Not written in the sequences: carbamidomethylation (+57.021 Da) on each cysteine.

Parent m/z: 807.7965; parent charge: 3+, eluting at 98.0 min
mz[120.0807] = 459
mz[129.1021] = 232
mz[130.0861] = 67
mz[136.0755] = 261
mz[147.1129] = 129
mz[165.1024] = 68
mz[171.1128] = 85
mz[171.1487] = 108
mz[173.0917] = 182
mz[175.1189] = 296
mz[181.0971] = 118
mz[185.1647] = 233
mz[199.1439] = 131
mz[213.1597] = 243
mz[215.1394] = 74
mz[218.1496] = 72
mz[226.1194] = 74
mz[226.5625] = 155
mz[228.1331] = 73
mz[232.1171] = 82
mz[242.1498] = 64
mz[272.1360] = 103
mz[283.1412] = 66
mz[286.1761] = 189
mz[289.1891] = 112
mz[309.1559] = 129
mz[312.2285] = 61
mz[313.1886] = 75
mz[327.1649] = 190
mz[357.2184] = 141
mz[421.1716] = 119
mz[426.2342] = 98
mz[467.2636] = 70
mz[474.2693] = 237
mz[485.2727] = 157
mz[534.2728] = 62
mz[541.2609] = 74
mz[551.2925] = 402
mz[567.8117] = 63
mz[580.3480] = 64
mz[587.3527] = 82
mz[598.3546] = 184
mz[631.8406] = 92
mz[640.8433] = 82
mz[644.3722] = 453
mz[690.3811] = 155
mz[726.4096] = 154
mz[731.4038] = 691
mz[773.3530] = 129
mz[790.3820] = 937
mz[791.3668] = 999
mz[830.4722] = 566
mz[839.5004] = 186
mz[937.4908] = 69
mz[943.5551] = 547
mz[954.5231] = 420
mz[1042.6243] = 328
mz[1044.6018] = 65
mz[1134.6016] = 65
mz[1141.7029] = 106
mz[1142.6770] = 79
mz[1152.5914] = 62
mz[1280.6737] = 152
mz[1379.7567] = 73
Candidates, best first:
1) TALAQLQLDPTQVVLVSGIGQAAK [99%]
Elemental formula: C107H185N29O34; Monoisotopic mass: 2420.3639 Da; Error: +1.6 ppm; Bond coverage: 19 of 23; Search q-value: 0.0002; Precursor neutral mass: 2420.368 Da; Order not fixed by the main ion series: T1-A2, P10-Q12, G20-Q21
Fragment matches: 129.10 [y1-H2O] | 130.09 [y1-NH3] | 147.11 [y1] | 171.11 [internal-GI] | 171.15 [internal-VV-CO] | 173.09 [b2] | 185.16 [internal-VL-CO] | 199.14 [internal-VV] | 213.16 [internal-VL] | 218.15 [y2] | 228.13 [internal-QV] | 242.15 [internal-QL] | 286.18 [b3] | 289.19 [y3] | 309.16 [internal-PTQ-H2O] | 312.23 [internal-VVL] | 313.19 [internal-LAQ] | 327.16 [internal-PTQ] | 357.22 [b4] | 426.23 [internal-PTQV] | 467.26 [b5-H2O] | 474.27 [y5] | 485.27 [b5] | 580.35 [b6-H2O] | 587.35 [y6] | 598.35 [b6] | 644.37 [y7] | 726.41 [b7] | 731.40 [y8] | 830.47 [y9] | 839.50 [b8] | 937.49 [b9-NH3] | 943.56 [y10] | 954.52 [b9] | 1042.62 [y11] | 1134.60 [b11-H2O] | 1141.70 [y12] | 1280.67 [b12] | 1379.76 [b13]

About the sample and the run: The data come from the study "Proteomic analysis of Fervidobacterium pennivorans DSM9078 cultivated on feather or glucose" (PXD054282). Sample organism: Fervidobacterium pennivorans DSM 9078. Cleaved with trypsin. The instrument was Orbitrap Exploris 480.